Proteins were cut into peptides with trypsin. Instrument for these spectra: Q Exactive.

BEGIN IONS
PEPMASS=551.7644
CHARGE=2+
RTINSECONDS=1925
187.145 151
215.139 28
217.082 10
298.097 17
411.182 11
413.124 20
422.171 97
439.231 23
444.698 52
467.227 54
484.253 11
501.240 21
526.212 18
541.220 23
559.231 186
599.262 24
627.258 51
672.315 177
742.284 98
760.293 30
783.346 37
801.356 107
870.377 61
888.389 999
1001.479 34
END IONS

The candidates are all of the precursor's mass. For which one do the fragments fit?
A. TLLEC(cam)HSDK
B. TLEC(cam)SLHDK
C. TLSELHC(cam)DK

Select C (TLSELHC(cam)DK). Series b and y, matched ions: 5 for A, 5 for B and 9 for C.

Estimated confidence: almost certain, 99%
Explained peaks:
  888.389 y7
  559.231 y4
  672.315 y5
  187.145 a2
  801.356 y6
  422.171 y3
  870.377 y7-H2O
  467.227 internal SELH
  444.698 y7++
  783.346 y6-H2O
  1001.479 y8
  215.139 b2
  541.220 y4-H2O
  501.240 y8++
  413.124 internal HC(cam)D
  526.212 internal LHC(cam)D
  298.097 internal HC(cam)
  411.182 internal LHC(cam)
  217.082 internal SE